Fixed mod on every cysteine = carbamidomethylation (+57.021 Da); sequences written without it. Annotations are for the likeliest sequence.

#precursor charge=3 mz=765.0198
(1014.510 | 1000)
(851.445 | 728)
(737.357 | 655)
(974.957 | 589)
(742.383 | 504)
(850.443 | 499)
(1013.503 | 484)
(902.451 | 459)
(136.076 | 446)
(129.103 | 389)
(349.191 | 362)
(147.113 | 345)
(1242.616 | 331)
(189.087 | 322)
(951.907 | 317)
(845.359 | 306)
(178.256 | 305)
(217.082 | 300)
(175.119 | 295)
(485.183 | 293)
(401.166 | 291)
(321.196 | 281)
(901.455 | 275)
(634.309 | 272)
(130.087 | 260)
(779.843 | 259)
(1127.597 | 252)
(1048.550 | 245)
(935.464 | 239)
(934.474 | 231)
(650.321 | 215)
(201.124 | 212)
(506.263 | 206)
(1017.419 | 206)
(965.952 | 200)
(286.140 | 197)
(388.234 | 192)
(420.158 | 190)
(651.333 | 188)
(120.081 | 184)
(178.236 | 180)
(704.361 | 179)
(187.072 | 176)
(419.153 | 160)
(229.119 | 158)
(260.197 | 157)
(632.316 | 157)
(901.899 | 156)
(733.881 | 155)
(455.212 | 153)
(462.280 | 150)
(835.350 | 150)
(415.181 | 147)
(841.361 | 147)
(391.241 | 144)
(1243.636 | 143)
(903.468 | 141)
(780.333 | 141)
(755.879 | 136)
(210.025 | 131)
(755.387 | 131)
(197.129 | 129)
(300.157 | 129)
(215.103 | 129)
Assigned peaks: y1 +K at 147.113, y2 +I at 260.197, y3 +M at 391.241, y4 +D at 506.263, y17++ at 974.957, b2 +SE at 217.082, b17++ at 951.907, b18++ +M at 1017.419, y1-H2O at 129.103, y1-NH3 at 130.087, y17-H2O++ at 965.952, a2 at 189.087, F immonium at 120.081, Y immonium at 136.076
Peptide: SEQPGIGFDAVKEEYVDMIK with a calcium ion in place of two protons (+37.947 Da); the site is not settled
Estimated confidence: 40%
Observed mass: 2292.038 Da

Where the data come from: Species of origin: Moorella thermoacetica ATCC 39073. Sample conditions: strain: ATCC 39073. Protein cleavage by trypsin. Acquired on Orbitrap Fusion Lumos with HCD.